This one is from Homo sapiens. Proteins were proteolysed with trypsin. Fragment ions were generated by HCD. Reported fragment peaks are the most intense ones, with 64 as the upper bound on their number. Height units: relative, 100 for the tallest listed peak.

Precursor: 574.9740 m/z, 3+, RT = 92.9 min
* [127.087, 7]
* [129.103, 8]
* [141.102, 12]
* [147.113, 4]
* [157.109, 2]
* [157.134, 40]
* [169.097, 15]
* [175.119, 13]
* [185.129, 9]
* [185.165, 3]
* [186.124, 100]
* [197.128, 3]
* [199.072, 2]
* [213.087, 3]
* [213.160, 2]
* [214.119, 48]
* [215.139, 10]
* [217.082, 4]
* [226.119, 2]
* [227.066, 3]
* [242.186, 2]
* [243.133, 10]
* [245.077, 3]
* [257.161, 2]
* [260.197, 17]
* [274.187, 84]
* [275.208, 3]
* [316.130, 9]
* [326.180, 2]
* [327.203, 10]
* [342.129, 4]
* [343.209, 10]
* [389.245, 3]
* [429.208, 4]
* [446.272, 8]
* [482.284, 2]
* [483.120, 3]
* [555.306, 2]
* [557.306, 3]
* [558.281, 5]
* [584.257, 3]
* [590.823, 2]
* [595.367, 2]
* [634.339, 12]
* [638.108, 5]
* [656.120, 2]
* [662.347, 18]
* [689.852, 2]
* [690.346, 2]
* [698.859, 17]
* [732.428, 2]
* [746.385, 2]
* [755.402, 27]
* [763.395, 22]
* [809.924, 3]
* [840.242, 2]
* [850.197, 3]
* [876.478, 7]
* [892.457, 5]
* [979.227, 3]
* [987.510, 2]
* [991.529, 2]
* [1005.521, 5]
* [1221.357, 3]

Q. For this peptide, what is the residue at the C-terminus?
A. R, arginine.

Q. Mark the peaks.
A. a2 = 186.124, b2 = 214.119, y13++ = 755.402, y12++ = 698.859, internal-PA = 169.097, y1 = 175.119, y11++ = 634.339, internal-PA-CO = 141.102, internal-IE-CO = 215.139, internal-IE = 243.133, b3 = 327.203, y3 = 343.209, y7-NH3 = 892.457, internal-ES = 217.082, internal-VI-CO = 185.165, internal-ES-H2O = 199.072, y12-NH3++ = 690.346, y6-NH3 = 732.428, y3-NH3 = 326.180, y4-NH3 = 482.284, y9++ = 555.306, y12-H2O++ = 689.852, y5-NH3 = 595.367, y8-NH3 = 991.529, y1-H2O = 157.109, y10++ = 590.823, internal-VI = 213.160

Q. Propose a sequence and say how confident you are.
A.
* NVIESATVC[Carbamidomethyl]HLRPAR, probability 0.99

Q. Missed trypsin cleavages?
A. Zero missed sites.